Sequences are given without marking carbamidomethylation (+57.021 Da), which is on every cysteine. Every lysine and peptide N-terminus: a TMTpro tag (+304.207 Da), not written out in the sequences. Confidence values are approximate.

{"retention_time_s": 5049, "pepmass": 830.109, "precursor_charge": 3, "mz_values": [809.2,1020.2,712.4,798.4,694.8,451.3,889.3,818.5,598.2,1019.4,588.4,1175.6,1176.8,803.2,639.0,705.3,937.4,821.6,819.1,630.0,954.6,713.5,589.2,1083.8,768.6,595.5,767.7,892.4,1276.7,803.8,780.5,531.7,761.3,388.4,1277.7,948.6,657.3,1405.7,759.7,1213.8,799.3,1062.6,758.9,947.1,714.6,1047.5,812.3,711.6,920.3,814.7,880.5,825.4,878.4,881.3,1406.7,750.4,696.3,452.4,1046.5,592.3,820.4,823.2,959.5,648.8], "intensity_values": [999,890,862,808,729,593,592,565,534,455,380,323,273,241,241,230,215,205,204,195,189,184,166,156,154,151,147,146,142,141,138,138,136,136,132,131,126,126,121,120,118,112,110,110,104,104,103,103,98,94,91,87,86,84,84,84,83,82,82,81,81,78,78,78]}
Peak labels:
m/z 712.4: y3
m/z 451.3: y1
m/z 889.3: b13 2+
m/z 598.2: y2
m/z 1019.4: b15 2+
m/z 588.4: b8 2+
m/z 1175.6: b8
m/z 1176.8: b8 13C
m/z 639.0: b9 2+
m/z 630.0: b9-H2O 2+
m/z 954.6: y5
m/z 713.5: y3 13C
m/z 1083.8: y6
m/z 892.4: y12 2+
m/z 1276.7: b9
m/z 1277.7: b9 13C
m/z 948.6: b6
m/z 657.3: y8 2+
m/z 1405.7: b10
m/z 1062.6: b7
m/z 758.9: b11-H2O 2+
m/z 825.4: y4
m/z 1406.7: b10 13C
m/z 452.4: y1 13C
m/z 592.3: b3
m/z 820.4: b5
m/z 823.2: b12-H2O 2+
Best match: SSLLDQNLTEEEINM(+15.99)K [99%]
Matched intensity: 44%; Bonds covered: 13 of 15; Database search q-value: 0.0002; Source protein: Dystonin (DST, Q03001); Position in protein: 591-606; Organism: Homo sapiens; Residues the ladder does not order: S1-L3

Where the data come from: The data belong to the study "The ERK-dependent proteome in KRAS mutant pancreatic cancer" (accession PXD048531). Organism(s): Homo sapiens. The proteins underwent trypsin digestion. The mass spectrometer used was Orbitrap Fusion Lumos, with CID as the fragmentation method. Expect fragment mass errors of up to 0.5 m/z.